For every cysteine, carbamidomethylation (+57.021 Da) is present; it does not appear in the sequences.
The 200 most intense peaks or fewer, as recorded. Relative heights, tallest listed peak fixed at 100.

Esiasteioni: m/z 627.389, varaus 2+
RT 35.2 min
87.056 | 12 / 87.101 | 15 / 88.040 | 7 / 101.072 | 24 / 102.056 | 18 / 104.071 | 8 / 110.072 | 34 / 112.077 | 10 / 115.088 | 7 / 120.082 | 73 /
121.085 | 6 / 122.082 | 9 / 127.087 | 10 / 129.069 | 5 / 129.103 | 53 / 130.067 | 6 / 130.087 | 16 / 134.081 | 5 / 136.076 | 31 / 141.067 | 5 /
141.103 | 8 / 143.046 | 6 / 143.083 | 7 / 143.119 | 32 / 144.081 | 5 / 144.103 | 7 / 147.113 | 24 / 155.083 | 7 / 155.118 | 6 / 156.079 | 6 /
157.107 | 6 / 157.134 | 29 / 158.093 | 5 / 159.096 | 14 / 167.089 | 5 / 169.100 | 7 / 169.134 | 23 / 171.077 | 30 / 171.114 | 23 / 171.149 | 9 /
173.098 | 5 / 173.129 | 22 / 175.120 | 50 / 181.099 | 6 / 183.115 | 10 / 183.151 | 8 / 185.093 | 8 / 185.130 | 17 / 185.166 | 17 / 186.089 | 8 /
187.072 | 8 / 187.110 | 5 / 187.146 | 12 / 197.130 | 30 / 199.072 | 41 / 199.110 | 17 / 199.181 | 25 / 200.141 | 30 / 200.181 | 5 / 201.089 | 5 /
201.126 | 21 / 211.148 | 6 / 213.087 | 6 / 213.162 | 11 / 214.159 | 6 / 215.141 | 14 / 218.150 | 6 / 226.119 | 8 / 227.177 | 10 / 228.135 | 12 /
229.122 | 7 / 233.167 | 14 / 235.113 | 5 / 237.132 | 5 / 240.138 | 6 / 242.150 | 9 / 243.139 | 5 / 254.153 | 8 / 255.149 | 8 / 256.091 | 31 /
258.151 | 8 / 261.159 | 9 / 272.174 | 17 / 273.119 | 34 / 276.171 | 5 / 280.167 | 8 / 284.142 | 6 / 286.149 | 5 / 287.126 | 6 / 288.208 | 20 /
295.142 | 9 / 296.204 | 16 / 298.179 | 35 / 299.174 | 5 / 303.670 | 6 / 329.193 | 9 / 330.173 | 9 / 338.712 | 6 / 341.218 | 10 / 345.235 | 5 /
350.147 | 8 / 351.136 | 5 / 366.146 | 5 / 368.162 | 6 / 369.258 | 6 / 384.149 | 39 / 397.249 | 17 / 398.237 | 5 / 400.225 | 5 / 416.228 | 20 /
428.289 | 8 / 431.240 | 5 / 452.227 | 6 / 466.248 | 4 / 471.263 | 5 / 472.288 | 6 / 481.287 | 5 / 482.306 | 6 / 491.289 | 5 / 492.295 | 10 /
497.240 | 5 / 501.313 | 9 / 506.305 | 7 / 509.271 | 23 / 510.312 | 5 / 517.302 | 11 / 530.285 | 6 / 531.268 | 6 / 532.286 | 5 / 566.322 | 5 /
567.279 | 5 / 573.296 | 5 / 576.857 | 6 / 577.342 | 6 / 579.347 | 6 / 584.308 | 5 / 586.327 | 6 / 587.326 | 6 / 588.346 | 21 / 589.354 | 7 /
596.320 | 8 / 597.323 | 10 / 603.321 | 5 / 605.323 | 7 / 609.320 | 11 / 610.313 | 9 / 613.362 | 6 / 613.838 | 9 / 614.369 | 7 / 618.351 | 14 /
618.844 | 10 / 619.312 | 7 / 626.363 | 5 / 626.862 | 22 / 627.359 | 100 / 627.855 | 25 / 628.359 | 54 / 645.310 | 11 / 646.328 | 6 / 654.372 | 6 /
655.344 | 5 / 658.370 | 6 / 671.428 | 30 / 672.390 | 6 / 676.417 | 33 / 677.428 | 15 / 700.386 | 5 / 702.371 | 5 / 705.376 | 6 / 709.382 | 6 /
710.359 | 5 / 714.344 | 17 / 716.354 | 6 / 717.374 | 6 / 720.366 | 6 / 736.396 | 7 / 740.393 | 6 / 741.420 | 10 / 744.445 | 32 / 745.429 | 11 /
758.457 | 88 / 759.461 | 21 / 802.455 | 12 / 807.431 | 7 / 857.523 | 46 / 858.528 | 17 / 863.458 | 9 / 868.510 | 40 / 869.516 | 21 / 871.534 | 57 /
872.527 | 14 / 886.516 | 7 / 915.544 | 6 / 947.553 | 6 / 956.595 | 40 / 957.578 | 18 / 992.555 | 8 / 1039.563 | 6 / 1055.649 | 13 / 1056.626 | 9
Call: TPVVLK[+27.9949]ATAGLR
Posterior probability: 0.90
Mods: formylation on K6
Chemical formula: C56H100N16O16
Share of listed intensity explained: 14%
Bonds covered: 9 of 11
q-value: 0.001
Neutral mass: 1252.763 Da
Explained peaks: 158.093: y1-NH3, 171.114: a2, 175.120: y1, 181.099: b2-H2O, 199.110: b2, 280.167: b3-H2O, 288.208: y2, 298.179: b3, 397.249: b4, 517.302: y5, 576.857: y11 2+, 588.346: y6, 589.354: y6 M+1, 744.445: y7, 857.523: y8, 858.528: y8 M+1, 956.595: y9, 1055.649: y10

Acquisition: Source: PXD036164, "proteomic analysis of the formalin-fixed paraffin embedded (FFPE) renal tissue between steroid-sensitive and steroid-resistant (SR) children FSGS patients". organism=Homo sapiens. Sample conditions: material: kidney biopsy, formalin-fixed paraffin-embedded; clinical group: focal segmental glomerulosclerosis (children). Protease used: trypsin. Tandem mass spectra were obtained on Q Exactive HF by means of HCD fragmentation.